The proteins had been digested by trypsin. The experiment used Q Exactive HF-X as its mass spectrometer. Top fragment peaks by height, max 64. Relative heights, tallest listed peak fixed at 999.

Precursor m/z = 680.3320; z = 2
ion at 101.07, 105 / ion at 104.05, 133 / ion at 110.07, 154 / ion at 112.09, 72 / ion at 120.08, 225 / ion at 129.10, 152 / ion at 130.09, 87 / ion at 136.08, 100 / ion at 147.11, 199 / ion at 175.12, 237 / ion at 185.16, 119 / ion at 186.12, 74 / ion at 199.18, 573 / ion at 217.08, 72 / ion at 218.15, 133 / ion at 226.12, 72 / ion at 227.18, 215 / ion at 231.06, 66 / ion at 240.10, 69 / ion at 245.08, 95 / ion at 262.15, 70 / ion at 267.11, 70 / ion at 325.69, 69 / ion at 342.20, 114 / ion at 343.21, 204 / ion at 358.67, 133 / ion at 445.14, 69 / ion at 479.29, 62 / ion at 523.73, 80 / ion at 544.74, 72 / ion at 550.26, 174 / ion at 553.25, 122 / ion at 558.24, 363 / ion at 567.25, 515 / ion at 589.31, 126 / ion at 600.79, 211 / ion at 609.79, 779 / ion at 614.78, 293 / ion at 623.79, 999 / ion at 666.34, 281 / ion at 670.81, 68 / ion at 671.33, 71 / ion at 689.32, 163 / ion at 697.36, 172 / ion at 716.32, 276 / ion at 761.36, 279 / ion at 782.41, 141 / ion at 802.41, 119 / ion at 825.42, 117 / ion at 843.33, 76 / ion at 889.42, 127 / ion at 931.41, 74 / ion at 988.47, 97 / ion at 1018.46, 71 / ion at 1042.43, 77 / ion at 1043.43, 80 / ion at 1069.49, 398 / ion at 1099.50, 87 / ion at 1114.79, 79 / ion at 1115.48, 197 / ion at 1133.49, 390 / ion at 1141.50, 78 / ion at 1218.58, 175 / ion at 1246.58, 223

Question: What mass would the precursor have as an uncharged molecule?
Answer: 1358.649 Da, the result of (m/z minus 1.00728) times 2.

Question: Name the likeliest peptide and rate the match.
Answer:
- IIDEQGDVM(+15.99)PAR, near certain

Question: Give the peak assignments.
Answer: 101.07 = imm. Q | 104.05 = imm. M | 112.09 = imm. R-17 | 175.12 = y_1 | 199.18 = a_2 | 217.08 = int. DE-28 | 227.18 = b_2 | 245.08 = int. DE | 342.20 = b_3 | 343.21 = y_3 | 558.24 = y_10-18(2+) | 567.25 = y_10(2+) | 589.31 = y_5 | 614.78 = y_11-18(2+) | 623.79 = y_11(2+) | 671.33 = p-18(2+) | 697.36 = y_7-64 | 761.36 = y_7 | 825.42 = y_8-64 | 889.42 = y_8 | 1018.46 = y_9 | 1069.49 = y_10-64 | 1115.48 = y_10-18 | 1133.49 = y_10 | 1246.58 = y_11